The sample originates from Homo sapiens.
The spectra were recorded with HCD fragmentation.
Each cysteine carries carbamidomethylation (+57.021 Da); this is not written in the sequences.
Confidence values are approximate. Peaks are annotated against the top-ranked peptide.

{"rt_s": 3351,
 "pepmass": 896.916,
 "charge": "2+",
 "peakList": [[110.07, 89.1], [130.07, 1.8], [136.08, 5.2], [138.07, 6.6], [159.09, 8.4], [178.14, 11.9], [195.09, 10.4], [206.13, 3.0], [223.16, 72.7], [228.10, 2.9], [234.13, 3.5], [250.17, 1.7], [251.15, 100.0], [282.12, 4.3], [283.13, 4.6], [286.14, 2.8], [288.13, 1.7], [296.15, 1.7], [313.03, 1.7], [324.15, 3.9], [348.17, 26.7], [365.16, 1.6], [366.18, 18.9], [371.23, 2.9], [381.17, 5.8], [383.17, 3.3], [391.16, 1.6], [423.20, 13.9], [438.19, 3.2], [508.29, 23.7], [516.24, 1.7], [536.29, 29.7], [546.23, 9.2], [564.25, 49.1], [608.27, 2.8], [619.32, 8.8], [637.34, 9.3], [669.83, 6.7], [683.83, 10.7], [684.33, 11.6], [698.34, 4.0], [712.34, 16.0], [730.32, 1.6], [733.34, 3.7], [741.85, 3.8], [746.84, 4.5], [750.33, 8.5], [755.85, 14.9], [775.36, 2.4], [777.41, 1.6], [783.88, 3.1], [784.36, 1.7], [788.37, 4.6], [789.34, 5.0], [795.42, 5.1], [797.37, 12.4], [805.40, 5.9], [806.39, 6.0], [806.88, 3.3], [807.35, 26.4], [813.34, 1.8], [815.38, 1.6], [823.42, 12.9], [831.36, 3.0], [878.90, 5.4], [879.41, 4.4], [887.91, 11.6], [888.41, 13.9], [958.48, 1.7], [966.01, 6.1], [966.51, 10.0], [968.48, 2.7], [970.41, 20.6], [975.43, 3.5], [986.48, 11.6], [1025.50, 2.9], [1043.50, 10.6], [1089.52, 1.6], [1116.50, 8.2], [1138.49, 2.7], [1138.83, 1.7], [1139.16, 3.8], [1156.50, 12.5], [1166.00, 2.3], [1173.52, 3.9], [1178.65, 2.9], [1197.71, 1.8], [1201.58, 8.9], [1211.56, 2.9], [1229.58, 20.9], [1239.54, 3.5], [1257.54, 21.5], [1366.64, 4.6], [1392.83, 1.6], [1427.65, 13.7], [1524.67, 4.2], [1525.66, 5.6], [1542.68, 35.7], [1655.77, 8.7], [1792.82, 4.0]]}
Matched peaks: 283.13 (y2 +TY) | 564.25 (y5 +HGS) | 750.33 (y6 +W) | 807.35 (y7 +G) | 970.41 (y8 +Y) | 1156.50 (y9 +W) | 1257.54 (y10 +T) | 1427.65 (y12 +GI) | 1542.68 (y13 +D) | 1655.77 (y14 +L) | 251.15 (b2 +HL) | 366.18 (b3 +D) | 423.20 (b4 +G) | 536.29 (b5 +I) | 637.34 (b6 +T) | 823.42 (b7 +W) | 986.48 (b8 +Y) | 1043.50 (b9 +G) | 1229.58 (b10 +W) | 1366.64 (b11 +H) | 683.83 (b11²⁺) | 712.34 (b12²⁺ +G) | 755.85 (b13²⁺ +S) | 546.23 (y5-H2O) | 789.34 (y7-H2O) | 1138.49 (y9-H2O) | 1239.54 (y10-H2O) | 1524.67 (y13-H2O) | 348.17 (b3-H2O) | 619.32 (b6-H2O) | 805.40 (b7-H2O) | 968.48 (b8-H2O) | 1025.50 (b9-H2O) | 1211.56 (b10-H2O) | 746.84 (b13-H2O²⁺) | 797.37 (b14-H2O²⁺) | 223.16 (a2) | 508.29 (a5) | 795.42 (a7) | 958.48 (a8) | 1201.58 (a10) | 887.91 (precursor-H2O²⁺) | 888.41 (precursor-NH3²⁺) | 1792.82 (precursor) | 195.09 (int(HG)) | 282.12 (int(HGS)) | 286.14 (int(LDG)) | 288.13 (int(TW)) | 296.15 (int(WH-CO)) | 324.15 (int(WH)) | 381.17 (int(GWH)) | 383.17 (int(HGST)) | 438.19 (int(GWHG)) | 110.07 (Imm-H) | 136.08 (Imm-Y) | 159.09 (Imm-W) | 684.33 (b11²⁺+i)
Proposed sequence: HLDGITWYGWHGSTY [99%]
PTMs: none | Chemical formula: C85H109N21O23 | Calculated mass: 1791.8005 Da | Share of listed intensity explained: 85% | Neutral mass: 1791.817 Da